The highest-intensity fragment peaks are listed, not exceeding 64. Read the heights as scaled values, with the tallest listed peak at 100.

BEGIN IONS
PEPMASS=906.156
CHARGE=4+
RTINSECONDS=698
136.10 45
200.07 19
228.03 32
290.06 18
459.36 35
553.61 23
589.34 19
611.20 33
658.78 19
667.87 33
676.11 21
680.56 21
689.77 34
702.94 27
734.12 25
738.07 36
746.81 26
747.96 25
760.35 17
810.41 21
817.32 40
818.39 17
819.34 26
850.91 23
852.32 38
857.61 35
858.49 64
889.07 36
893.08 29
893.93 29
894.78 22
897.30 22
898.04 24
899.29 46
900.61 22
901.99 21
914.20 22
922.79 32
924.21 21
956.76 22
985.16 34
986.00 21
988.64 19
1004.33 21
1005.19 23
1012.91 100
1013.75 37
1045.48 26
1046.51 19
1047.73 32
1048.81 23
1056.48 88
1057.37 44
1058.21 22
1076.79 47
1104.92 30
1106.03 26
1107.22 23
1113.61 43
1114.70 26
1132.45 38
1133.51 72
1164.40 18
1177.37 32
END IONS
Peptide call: QVGEHEAGGSGDGGGTNSGGNYNDSNASGGNSTAVAIKK
Confidence: very likely
Could also be: none close
Molecular formula: C143H225N49O62 | Monoisotopic mass: 3620.5960 Da | Share of listed intensity explained: 31% | Backbone bonds with an ion: 11 of 38 | Source protein: Activator protein 4 (crp, Q9V406) | Residues: 164-202 | Protein's organism: Drosophila melanogaster | Neutral mass: 3620.595 Da | Order not fixed by the main ion series: Q1-V2, G3-T16, G19-N23, S25-A27, G30-N31, S32-V35, A36-K39
Labelled peaks:
  136.10 Imm-Y
  200.07 a2
  228.03 b2
  459.36 y4
  702.94 y15++
  734.12 b7-NH3
  760.35 y16++
  817.32 y8
  818.39 y8 isotope
  988.64 y10
  1012.91 y21++
  1045.48 y11
  1046.51 y11 isotope
  1056.48 y22++
  1113.61 y23++
  1132.45 y12
  1164.40 b13-NH3 or y24++

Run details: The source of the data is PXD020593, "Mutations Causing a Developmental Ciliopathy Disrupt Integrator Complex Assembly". Organisms in this study: Drosophila melanogaster and Homo sapiens. Sample conditions: strain: S2. Enzyme: trypsin. Acquired on Orbitrap Fusion. Fragment tolerance: 0.5 m/z.